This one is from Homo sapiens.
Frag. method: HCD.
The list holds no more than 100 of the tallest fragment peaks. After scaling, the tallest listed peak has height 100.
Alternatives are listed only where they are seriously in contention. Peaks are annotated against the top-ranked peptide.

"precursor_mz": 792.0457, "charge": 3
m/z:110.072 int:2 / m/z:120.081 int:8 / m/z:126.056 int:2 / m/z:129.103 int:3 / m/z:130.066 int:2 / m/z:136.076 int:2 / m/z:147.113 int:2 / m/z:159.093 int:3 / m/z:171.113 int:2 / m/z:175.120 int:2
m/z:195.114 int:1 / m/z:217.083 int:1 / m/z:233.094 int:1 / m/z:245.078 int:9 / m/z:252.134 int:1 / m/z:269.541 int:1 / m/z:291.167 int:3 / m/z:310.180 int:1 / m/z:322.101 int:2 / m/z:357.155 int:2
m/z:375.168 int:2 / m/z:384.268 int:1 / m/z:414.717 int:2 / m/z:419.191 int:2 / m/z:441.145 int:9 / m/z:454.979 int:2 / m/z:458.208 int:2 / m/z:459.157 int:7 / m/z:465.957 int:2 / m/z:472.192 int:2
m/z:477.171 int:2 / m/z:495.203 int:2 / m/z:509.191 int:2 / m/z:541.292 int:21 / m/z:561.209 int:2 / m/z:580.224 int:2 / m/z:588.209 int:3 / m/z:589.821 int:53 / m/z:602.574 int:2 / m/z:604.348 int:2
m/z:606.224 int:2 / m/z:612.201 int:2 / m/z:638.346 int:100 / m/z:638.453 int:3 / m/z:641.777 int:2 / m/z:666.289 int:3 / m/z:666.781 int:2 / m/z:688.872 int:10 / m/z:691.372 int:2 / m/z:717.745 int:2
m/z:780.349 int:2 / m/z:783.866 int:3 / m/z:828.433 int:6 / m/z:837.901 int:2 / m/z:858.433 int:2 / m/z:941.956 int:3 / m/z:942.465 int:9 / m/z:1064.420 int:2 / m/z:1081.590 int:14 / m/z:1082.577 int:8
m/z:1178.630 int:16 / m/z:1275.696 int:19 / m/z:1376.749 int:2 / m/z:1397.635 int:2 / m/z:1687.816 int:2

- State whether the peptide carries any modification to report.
  Nope.

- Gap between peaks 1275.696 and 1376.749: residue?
  Peak-to-peak difference 101.053; matches threonine (T), residue mass 101.048.

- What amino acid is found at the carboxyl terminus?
  Arginine (R).

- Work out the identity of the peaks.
  175.120 y1, 604.348 y5, 691.372 y6, 828.433 y7, 414.717 y7++, 1081.590 y10, 541.292 y10++, 1178.630 y11, 589.821 y11++, 1275.696 y12, 638.346 y12++, 1376.749 y13, 688.872 y13++, 245.078 b2, 477.171 b4, 459.157 b4-H2O, 606.224 b5-H2O, 217.083 a2, 195.114 PP internal, 252.134 PPG internal, 357.155 STW-H2O internal, 375.168 STW internal, 110.072 immonium H, 120.081 immonium F, 159.093 immonium W

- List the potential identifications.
  - EDMTFSTWTPPPGVHSQTLSR | confident, 99%